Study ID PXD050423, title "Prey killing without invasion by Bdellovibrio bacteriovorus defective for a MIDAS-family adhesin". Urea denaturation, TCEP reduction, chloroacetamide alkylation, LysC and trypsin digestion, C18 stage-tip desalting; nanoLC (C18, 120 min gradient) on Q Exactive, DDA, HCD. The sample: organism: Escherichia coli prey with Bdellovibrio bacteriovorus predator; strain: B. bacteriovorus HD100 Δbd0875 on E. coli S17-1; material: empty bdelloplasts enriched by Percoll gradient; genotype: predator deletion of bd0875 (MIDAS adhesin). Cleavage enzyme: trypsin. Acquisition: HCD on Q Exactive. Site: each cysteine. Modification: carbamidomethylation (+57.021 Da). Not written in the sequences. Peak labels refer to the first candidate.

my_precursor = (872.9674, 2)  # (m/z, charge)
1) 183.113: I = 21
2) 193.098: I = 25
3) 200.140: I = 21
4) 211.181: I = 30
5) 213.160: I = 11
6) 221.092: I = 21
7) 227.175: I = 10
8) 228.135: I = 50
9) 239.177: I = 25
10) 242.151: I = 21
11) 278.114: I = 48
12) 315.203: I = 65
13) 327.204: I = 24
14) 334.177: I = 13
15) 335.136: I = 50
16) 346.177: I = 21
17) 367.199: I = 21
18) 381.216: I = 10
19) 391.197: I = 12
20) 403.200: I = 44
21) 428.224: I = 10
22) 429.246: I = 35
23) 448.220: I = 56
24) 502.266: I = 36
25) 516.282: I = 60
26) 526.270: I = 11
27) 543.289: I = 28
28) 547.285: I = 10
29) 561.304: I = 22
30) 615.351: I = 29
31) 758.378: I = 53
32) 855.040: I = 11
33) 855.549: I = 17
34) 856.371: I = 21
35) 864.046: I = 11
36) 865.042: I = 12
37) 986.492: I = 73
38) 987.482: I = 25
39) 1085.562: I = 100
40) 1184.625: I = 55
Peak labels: 315.203: y3, 429.246: y4, 543.289: y5, 758.378: y7, 986.492: y9, 1085.562: y10, 1184.625: y11, 334.177: b3, 448.220: b4, 561.304: b5, 200.140: y2-H2O, 193.098: GY-CO internal, 213.160: LV internal, 221.092: GY internal, 228.135: NL internal, 278.114: YN internal, 327.204: NLV internal, 335.136: GYN internal, 391.197: YNL internal
Interpretation: LGYNLVVLDSQNNPAK, probability 99%
Formula: C77H125N21O25
Precursor mass error: +2.7 ppm
Intensity explained: 63%
Bond coverage: 9 of 15
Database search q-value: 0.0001
Measured neutral mass: 1743.920 Da
Residues the ladder does not order: L1-Y3, L8-D9, S10-Q11, P14-K16